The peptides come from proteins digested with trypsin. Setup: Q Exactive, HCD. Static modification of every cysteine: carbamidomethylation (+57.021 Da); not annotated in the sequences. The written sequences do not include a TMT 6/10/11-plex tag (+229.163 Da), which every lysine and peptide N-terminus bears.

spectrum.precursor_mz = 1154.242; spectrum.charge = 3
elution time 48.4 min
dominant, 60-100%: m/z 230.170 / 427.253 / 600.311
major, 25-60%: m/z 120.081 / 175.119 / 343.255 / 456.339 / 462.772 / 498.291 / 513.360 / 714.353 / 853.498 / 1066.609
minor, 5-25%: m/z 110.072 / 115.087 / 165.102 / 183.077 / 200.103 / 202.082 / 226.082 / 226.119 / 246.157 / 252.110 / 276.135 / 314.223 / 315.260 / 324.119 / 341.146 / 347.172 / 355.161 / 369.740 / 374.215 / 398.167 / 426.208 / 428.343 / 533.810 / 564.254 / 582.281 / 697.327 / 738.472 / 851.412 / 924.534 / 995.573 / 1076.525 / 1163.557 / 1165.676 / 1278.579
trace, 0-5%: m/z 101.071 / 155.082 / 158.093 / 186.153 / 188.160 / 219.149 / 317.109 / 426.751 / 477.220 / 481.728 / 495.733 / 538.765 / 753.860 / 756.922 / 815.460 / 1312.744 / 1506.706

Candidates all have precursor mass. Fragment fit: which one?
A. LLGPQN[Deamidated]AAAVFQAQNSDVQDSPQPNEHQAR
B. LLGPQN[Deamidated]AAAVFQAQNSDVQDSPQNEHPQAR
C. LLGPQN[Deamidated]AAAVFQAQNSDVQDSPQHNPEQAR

LLGPQN[Deamidated]AAAVFQAQNSDVQDSPQHNPEQAR (C). Counting the matched b and y ions gives 20 for A, 20 for B and 22 for C.

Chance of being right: 0.99
Labelled peaks: Imm-Q at 101.071; Imm-H at 110.072; Imm-F at 120.081; internal-GP at 155.082; y1-NH3 at 158.093; y1 at 175.119; internal-QA at 200.103; internal-NS at 202.082; internal-PQ at 226.119; intact tag at 230.170; y2 at 246.157; internal-HN at 252.110; internal-FQ at 276.135; a1 at 315.260; internal-NSD at 317.109; internal-PQN[Deamidated] at 341.146; b1 at 343.255; internal-FQA at 347.172; internal-PEQ at 355.161; y3 at 374.215; internal-GPQN[Deamidated] at 398.167; y7²⁺ at 426.208; a2 at 428.343; b2 at 456.339; internal-PQHN at 477.220; y8-NH3²⁺ at 481.728; b3 at 513.360; y9²⁺ at 538.765; y10²⁺ at 582.281; y5 at 600.311; y6-NH3 at 697.327; y6 at 714.353; b5 at 738.472; y7 at 851.412; b6 at 853.498; b7 at 924.534; b8 at 995.573; b9 at 1066.609; y9 at 1076.525; y10 at 1163.557; b10 at 1165.676; y11 at 1278.579; b11 at 1312.744